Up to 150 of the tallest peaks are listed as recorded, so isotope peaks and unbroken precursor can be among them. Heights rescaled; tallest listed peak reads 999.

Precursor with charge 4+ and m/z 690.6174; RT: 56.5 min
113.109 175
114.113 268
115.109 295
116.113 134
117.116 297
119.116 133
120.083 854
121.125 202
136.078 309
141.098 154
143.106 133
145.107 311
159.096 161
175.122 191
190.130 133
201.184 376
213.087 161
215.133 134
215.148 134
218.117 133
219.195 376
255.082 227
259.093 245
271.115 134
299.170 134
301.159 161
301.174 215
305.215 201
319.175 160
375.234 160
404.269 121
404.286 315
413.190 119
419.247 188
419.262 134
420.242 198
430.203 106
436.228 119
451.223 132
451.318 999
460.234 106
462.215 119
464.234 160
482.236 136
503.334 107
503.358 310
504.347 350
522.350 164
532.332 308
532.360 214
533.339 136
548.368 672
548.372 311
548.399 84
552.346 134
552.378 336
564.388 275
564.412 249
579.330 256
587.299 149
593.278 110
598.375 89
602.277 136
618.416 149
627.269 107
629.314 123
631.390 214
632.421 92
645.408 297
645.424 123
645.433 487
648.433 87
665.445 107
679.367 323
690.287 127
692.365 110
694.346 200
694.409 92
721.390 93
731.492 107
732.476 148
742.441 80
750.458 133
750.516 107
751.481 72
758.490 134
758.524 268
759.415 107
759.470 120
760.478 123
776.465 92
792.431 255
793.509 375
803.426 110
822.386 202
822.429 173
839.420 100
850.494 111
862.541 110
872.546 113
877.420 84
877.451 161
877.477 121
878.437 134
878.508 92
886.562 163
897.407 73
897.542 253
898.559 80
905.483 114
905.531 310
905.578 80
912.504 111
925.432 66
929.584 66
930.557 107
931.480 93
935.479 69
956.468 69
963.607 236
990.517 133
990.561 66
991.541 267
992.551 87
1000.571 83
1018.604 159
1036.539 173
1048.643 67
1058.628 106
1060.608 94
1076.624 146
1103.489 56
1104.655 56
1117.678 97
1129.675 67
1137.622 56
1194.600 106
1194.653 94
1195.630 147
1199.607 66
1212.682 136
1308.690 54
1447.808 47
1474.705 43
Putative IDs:
1. (itraq8)-ATSDLLLVQSDLYTLQDGFVTR (90%)
Calculated monoisotopic mass: 2758.4696 Da
Intensity explained: 16%
Backbone bonds with an ion: 13 of 21
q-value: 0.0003
Residues the ladder does not order: A1-D4, Q9-D11, L15-Q16, G18-F19, V20-T21
Peaks accounted for: 113.109 is tag reporter; 114.113 is tag reporter; 115.109 is tag reporter; 116.113 is tag reporter; 117.116 is tag reporter; 119.116 is tag reporter; 136.078 is imm(Y); 175.122 is y1; 375.234 is y3; 579.330 is y5; 679.367 is b4; 694.346 is y6; 792.431 is b5; 905.531 is b6; 935.479 is y8; 1018.604 is b7; 1036.539 is y9; 1117.678 is b8; 1199.607 is y10; 1447.808 is b11

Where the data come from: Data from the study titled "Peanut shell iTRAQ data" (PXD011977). The sample was obtained from Arachis hypogaea. Proteolytic enzyme: trypsin. Instrument: TripleTOF 5600.